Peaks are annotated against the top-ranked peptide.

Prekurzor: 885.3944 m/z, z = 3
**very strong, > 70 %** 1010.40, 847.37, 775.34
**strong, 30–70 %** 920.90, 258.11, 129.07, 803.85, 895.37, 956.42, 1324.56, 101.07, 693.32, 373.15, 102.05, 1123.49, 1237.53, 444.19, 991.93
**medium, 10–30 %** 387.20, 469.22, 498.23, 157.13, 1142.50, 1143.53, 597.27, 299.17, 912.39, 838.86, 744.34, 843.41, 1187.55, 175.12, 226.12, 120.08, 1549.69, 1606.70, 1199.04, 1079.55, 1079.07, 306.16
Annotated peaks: 175.12 -> y1, 306.16 -> y2, 469.22 -> y3, 693.32 -> y5, 895.37 -> y7, 1010.40 -> y8, 1123.49 -> y9, 1237.53 -> y10, 1324.56 -> y11, 775.34 -> y13(2+), 1606.70 -> y14, 803.85 -> y14(2+), 847.37 -> y15(2+), 920.90 -> y16(2+), 956.42 -> y17(2+), 991.93 -> y18(2+), 1142.50 -> y21(2+), 1199.04 -> y22(2+), 129.07 -> b2, 258.11 -> b3, 838.86 -> y15-NH3(2+), 912.39 -> y16-NH3(2+), 101.07 -> a2, 226.12 -> int PQ, 373.15 -> int N[-17.0265]GFA, 102.05 -> Imm-E, 120.08 -> Imm-F
Best hit: GAELN[-17.0265]GFAAFSGPQSNIDSDSHYMR (confidence 70%)

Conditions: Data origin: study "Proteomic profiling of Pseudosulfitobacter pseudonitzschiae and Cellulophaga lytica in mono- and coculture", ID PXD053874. The study's record names Cellulophaga lytica and Pseudosulfitobacter pseudonitzschiae. Sample details: material: cells from agar colonies; medium: RMAR agar (1.2% agar). The enzyme used for digestion was trypsin. The instrument in this experiment was Orbitrap Exploris 480; ions were fragmented by HCD.